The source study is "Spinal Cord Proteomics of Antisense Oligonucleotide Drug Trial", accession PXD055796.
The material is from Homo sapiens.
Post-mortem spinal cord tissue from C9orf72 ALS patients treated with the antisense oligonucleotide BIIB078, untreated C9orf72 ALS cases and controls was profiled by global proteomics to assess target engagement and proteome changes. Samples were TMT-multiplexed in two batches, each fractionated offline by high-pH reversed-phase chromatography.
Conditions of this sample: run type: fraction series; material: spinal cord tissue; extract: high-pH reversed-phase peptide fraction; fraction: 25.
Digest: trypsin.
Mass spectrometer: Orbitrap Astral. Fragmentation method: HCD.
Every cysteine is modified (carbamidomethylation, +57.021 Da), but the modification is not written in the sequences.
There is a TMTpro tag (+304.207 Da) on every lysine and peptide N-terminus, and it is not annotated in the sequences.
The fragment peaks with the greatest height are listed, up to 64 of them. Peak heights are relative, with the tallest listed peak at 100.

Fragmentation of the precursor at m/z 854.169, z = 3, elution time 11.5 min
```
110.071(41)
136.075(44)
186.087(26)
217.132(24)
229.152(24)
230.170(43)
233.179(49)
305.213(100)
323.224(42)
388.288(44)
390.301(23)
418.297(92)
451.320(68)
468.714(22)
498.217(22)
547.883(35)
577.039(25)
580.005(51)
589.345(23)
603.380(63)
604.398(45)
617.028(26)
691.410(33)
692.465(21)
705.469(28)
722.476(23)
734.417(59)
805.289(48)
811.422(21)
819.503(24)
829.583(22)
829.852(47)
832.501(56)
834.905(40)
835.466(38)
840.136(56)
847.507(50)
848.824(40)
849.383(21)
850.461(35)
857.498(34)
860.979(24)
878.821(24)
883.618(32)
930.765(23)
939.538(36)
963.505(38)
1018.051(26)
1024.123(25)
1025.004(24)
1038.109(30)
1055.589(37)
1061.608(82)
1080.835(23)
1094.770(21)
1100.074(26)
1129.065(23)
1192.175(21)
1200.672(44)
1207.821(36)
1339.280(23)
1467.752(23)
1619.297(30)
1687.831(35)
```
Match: LGQMIVDYENPLKK
Probability: 0.99
Modifications: only the fixed ones
Backbone bonds with an ion: 9 of 13
Protein match: Nck-associated protein 1 (NCKAP1, Q9Y2A7)
Residues: 178-191
Species: Homo sapiens
Order not fixed by the main ion series: G2-Q3, V6-D7, Y8-E9, P11-L12
Fragment ions: 451.320 [y1]; 883.618 [y2]; 1207.821 [y5]; 604.398 [y5²⁺]; 857.498 [y9²⁺]; 418.297 [b1]; 603.380 [b3]; 734.417 [b4]; 847.507 [b5]; 1061.608 [b7]; 1467.752 [b10]; 1055.589 [b13²⁺]; 390.301 [a1]; 819.503 [a5]; 136.075 [Y immonium]; 305.213 [cleaved tag]